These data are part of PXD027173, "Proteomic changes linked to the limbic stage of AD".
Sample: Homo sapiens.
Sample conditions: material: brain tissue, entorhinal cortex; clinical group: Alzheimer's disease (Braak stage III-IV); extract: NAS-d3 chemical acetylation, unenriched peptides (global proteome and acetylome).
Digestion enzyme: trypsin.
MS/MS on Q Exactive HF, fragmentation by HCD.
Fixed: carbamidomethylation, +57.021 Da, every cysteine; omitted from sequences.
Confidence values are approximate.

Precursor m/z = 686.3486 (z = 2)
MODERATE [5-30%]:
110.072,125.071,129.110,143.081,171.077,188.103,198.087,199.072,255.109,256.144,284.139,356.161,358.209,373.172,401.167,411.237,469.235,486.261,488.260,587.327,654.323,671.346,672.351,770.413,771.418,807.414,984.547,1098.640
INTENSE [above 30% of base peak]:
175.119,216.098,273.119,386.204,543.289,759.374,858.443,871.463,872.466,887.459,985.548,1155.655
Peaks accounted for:
* 175.119 = y1+
* 858.443 = y9+
* 759.374 = y8+
* 587.327 = y6+
* 401.167 = b4+
* 488.260 = y5+
* 373.172 = a4+
Best hit: IGDDIVGDVGGAQR - 90%
Mods: none
Precursor error: +2.7 ppm
Explained intensity: 18%
Bonds covered: 6 of 13
Source protein: Phospholysine phosphohistidine inorganic pyrophosphate phosphatase (LHPP, Q9H008)
Protein positions: 212-225
Protein's organism: Homo sapiens
Order not shown by the fragments: I1-D4, G7-D8, G10-Q13